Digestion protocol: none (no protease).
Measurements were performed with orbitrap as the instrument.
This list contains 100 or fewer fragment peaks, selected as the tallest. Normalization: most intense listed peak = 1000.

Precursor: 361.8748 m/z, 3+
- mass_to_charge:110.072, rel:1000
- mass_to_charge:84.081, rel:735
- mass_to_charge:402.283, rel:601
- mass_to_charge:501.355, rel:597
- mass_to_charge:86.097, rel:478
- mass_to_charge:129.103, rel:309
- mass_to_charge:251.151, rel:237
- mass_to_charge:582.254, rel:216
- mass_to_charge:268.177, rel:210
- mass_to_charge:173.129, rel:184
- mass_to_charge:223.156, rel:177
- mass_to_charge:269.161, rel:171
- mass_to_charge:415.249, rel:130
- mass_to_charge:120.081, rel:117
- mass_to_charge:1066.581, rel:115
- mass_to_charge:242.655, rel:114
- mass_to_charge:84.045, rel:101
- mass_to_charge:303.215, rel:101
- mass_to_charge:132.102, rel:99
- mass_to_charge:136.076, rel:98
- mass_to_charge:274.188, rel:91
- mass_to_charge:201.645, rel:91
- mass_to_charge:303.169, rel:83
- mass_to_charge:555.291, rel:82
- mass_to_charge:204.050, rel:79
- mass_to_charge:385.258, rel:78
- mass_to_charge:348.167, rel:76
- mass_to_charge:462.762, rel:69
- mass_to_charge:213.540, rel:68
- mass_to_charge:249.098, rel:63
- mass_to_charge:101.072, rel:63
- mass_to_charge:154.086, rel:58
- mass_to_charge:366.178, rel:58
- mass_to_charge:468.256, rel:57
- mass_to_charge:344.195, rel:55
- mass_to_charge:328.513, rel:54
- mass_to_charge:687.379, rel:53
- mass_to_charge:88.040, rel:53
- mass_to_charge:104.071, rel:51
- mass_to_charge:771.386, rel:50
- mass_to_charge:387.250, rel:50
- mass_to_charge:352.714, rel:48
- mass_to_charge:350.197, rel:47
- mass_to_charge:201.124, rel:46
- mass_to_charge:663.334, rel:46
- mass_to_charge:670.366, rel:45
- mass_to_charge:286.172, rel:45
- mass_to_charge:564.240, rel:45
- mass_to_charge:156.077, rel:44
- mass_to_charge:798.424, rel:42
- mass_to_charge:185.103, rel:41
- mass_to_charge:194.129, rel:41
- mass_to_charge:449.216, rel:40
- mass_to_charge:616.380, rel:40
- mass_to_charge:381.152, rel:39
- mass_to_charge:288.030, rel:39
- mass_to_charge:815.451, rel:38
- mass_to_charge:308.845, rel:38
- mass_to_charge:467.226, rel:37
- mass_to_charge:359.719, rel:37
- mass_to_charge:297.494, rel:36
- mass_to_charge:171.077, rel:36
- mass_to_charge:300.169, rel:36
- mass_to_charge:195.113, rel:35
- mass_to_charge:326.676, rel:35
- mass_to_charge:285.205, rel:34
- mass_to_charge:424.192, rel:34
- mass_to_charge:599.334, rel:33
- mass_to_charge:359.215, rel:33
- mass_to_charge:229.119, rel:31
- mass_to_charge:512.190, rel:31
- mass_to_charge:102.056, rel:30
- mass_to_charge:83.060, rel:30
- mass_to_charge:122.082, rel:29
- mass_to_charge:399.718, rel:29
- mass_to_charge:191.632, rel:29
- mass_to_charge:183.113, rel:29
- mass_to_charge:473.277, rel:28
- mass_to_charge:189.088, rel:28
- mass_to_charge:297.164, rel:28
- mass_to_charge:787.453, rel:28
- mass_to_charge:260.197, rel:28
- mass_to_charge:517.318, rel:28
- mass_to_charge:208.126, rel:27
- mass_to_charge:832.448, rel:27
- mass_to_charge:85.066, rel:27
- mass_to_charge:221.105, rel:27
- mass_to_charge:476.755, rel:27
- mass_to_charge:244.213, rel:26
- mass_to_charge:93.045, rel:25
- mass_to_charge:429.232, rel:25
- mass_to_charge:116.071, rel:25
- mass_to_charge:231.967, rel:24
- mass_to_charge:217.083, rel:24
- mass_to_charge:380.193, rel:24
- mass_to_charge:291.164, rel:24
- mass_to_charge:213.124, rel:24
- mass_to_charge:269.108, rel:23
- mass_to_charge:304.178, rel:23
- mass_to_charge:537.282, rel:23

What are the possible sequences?
1. KRFPSAQHL (prob. 0.99)

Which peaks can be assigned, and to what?
imm(Q-NH3) at 84.045, imm(K-NH3) at 84.081, imm(L/I) at 86.097, imm(Q) at 101.072, imm(H) at 110.072, imm(F) at 120.081, y1 at 132.102, b3-NH3++ at 208.126, b2-NH3 at 268.177, y2 at 269.161, b2 at 285.205, b5-NH3++ at 300.169, y6++ at 326.676, b6++ at 344.195, y3-NH3 at 380.193, b7-NH3++ at 399.718, b3-NH3 at 415.249, int SAQH at 424.192, y4 at 468.256, b8++ at 476.755, y5-H2O at 537.282, y5 at 555.291, b5-NH3 at 599.334, b6-NH3 at 670.366, a7 at 787.453, b7-NH3 at 798.424, b7 at 815.451
Looks chimeric with: HLDTDVKRV/3 at m/z 361.54, with b2 at 251.151, y2 at 274.188, b3 at 366.178, y3 at 402.283, b4 at 467.226, y4 at 501.355, b5 at 582.254, y5 at 616.380, y7 at 832.448